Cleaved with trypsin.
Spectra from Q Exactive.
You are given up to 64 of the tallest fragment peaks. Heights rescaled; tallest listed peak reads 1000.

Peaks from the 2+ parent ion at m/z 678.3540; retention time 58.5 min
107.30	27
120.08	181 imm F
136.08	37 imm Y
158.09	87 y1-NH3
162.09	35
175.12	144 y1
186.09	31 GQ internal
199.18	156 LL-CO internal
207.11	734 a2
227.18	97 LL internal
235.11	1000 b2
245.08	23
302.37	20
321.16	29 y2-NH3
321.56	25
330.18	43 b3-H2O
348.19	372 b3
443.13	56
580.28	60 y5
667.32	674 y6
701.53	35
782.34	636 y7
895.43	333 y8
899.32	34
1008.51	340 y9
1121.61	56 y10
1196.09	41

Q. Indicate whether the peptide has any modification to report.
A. Nope.

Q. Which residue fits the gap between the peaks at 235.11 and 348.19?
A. Difference 113.08, in line with leucine or isoleucine (L/I) (residue mass 113.08).

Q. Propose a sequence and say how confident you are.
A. SFLLLDSGGQYR
Assignment confidence: 0.99
Also possible: -

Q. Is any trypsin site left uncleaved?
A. No site was missed.